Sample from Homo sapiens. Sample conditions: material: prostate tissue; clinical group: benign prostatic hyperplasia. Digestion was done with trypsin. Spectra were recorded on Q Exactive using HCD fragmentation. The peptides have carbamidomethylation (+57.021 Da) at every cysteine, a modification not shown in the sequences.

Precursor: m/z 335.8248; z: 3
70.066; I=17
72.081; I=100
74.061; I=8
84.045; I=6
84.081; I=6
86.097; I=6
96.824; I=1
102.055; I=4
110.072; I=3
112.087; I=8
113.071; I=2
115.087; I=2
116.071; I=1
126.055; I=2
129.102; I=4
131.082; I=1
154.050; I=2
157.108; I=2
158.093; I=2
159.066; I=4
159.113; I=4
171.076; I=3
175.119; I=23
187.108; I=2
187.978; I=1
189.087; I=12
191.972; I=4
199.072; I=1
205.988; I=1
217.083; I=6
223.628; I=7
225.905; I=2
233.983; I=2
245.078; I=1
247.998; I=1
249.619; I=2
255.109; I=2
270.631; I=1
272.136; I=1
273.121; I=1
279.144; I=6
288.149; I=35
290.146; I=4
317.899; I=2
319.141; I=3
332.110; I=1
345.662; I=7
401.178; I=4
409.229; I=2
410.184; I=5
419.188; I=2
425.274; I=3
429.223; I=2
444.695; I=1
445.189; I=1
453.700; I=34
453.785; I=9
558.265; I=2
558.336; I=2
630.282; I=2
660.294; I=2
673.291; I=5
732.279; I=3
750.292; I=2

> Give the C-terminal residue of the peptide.
Arginine [R].

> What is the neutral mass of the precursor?
Take the m/z, subtract 1.00728, multiply what remains by 3, and you get 1004.453 Da.

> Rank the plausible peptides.
1) VSEDERDR [99%]

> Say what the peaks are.
m/z 72.081: imm V
m/z 84.045: imm E-H2O
m/z 102.055: imm E
m/z 112.087: imm R-NH3
m/z 157.108: y1-H2O
m/z 158.093: y1-NH3
m/z 159.113: a2
m/z 175.119: y1
m/z 187.108: b2
m/z 189.087: internal-SE-CO
m/z 199.072: internal-SE-H2O
m/z 217.083: internal-SE
m/z 223.628: y3^2
m/z 245.078: internal-ED
m/z 272.136: y2-H2O
m/z 273.121: y2-NH3
m/z 279.144: y4-H2O^2
m/z 288.149: y4^2
m/z 290.146: y2
m/z 332.110: internal-SED
m/z 345.662: y5^2
m/z 401.178: y6-H2O^2
m/z 410.184: y6^2
m/z 429.223: y3-NH3
m/z 444.695: y7-H2O^2
m/z 445.189: y7-NH3^2
m/z 453.700: y7^2
m/z 558.265: y4-NH3
m/z 673.291: y5-NH3